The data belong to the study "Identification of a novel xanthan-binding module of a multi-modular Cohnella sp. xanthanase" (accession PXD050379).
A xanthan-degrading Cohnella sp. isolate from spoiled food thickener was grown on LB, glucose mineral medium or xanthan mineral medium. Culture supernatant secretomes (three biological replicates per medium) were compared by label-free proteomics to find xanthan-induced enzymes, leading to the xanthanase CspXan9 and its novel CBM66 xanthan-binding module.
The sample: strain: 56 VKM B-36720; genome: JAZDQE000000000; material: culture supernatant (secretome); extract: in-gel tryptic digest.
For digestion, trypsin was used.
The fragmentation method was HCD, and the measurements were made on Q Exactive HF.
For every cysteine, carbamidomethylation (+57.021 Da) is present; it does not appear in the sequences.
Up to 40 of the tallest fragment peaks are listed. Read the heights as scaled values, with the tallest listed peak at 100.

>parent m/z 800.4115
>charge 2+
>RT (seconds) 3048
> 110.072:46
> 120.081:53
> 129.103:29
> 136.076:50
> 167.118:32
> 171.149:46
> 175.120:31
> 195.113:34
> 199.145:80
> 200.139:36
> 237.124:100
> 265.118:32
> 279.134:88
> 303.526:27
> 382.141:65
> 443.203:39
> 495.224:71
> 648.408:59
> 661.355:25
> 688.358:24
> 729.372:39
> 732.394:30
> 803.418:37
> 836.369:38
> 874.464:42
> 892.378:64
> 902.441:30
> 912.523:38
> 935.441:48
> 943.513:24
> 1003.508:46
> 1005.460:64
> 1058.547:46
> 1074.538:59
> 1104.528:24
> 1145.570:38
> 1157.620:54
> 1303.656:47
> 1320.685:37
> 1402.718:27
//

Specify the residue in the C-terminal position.
Arginine, R.

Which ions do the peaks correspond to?
175.120 → y1 +R
688.358 → y6
943.513 → y9 +AAI
1058.547 → y10 +D
1157.620 → y11 +V
1320.685 → y12 +Y
729.372 → y13^2+ +H
443.203 → b4
1303.656 → y12-17
110.072 → imm. H
136.076 → imm. Y

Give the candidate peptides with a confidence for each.
AAHYVDAAIGELVDR
Estimated probability: 99%
Alternative assignments: none close

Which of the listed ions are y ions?
y1, y6, y9, y10, y11, y12 and y13.

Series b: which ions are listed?
b4.

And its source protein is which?
LTA synthase family protein (KB449_17475, A0ABT6TIU6, Cohnella hashimotonis), residues 472 to 486.